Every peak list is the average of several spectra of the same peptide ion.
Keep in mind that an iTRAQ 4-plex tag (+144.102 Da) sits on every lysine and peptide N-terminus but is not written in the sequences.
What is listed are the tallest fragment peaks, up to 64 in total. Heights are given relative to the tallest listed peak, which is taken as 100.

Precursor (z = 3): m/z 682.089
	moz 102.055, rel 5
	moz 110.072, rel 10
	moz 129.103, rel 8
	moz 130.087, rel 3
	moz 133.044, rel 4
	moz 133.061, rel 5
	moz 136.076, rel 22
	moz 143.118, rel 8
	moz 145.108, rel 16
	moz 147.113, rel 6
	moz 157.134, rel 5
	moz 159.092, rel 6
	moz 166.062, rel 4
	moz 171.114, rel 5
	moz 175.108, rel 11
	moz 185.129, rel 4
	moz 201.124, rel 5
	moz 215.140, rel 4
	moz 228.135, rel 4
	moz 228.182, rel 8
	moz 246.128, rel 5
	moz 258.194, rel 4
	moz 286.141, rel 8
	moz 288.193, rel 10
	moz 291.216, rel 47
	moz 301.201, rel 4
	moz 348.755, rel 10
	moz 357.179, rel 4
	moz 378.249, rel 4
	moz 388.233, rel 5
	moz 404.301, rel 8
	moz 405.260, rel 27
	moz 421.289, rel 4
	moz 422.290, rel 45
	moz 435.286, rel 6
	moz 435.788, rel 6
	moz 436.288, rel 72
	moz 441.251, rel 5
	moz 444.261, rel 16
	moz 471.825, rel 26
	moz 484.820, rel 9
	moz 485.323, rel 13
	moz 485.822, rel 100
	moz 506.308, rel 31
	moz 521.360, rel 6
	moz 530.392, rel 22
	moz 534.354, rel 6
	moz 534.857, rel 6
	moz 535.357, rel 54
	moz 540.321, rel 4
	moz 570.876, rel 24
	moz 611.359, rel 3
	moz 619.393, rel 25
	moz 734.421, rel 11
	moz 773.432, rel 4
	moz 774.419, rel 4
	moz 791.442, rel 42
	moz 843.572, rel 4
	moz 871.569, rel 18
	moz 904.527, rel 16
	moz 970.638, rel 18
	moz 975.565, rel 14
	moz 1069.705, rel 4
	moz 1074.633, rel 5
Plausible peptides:
* LKPPFVVALGDLTNK (confidence 0.99)
Modifications: only the fixed ones
Elemental formula: C88[13C]9H162N21[15N]3O23
Theoretical neutral mass: 2043.2458 Da
Intensity explained: 68%
Bonds covered: 12 of 14
Fragment ions: [(143.118, "VA-CO internal"), (145.108, "tag ion"), (157.134, "AL-CO internal"), (171.114, "VA internal"), (185.129, "AL internal"), (215.140, "LT internal"), (258.194, "b1"), (286.141, "LGD internal"), (291.216, "y1"), (357.179, "ALGD internal"), (388.233, "y2-NH3"), (405.260, "y2"), (436.288, "b5^2"), (441.251, "PPFV internal"), (485.822, "b6^2"), (506.308, "y3"), (530.392, "b2"), (535.357, "b7^2"), (540.321, "PPFVV internal"), (570.876, "b8^2"), (611.359, "PPFVVA internal"), (619.393, "y4"), (734.421, "y5"), (773.432, "y6-H2O"), (774.419, "y6-NH3"), (791.442, "y6"), (843.572, "a5"), (871.569, "b5"), (904.527, "y7"), (970.638, "b6"), (975.565, "y8"), (1069.705, "b7"), (1074.633, "y9")]

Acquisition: Species sampled: Plasmodium falciparum. Method used for fragmentation: HCD.